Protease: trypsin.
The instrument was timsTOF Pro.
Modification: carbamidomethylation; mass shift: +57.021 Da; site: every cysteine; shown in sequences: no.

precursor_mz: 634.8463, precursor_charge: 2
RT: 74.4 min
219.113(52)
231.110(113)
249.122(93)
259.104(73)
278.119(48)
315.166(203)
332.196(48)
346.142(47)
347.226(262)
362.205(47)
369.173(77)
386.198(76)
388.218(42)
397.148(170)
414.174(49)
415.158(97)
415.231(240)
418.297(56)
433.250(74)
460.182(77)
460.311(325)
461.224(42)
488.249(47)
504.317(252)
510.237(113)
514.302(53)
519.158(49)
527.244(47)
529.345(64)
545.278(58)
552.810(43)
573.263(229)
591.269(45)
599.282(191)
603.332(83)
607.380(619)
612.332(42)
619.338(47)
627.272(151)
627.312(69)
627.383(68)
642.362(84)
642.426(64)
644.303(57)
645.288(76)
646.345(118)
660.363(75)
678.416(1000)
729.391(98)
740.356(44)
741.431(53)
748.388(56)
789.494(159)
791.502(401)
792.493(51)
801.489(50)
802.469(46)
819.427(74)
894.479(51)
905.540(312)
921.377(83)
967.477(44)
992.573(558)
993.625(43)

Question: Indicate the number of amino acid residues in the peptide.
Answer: 11 amino acid residues.

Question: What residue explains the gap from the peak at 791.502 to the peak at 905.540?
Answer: The spacing of 114.038 matches asparagine (N), whose residue mass is 114.043.

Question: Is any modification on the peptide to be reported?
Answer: None.

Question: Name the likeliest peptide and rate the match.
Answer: EFSNLAFLTVK (prob. 99%)

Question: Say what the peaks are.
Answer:
219.113	internal AF
249.122	a2
259.104	b2-H2O
315.166	internal SNL
332.196	internal LAF
346.142	b3-H2O
347.226	y3
362.205	internal FLT
460.182	b4-H2O
460.311	y4
573.263	b5-H2O
591.269	b5
607.380	y5
644.303	b6-H2O
645.288	b6-NH3
678.416	y6
791.502	y7
905.540	y8
992.573	y9

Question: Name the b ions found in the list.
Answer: b5.

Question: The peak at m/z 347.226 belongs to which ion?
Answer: Peak at m/z 347.226, assigned y3: the last 3 residues (TVK), charge 1+.

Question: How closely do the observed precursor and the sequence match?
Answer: The calculated value is m/z 634.8479, and the resulting error is -2.5 ppm.